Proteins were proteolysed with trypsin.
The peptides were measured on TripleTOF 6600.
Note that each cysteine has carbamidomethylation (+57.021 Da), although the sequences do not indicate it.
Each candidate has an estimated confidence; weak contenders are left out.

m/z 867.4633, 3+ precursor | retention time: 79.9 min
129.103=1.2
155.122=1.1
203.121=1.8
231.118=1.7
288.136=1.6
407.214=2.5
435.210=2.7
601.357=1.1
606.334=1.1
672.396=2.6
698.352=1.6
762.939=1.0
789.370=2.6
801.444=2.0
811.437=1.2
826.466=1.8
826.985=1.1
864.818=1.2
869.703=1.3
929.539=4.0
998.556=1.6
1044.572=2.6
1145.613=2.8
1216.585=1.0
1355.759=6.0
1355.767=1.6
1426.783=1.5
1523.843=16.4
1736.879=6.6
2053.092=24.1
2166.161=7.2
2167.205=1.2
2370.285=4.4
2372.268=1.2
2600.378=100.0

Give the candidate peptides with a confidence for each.
VMGFIGGTADKPAPITDKEAEAILR (confident)

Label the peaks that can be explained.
{"203.12": "a2", "231.12": "b2", "288.14": "b3", "435.21": "b4", "601.36": "y5", "672.40": "y6", "801.44": "y7", "826.47": "y15++", "929.54": "y8", "998.56": "y19++", "1044.57": "y9", "1145.61": "y10", "1355.76": "y12", "1426.78": "y13", "1523.84": "y14", "2053.09": "y20", "2166.16": "y21", "2370.29": "y23", "2600.38": "p"}

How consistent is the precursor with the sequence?
The expected m/z is 867.4633, making the error 0.0 ppm.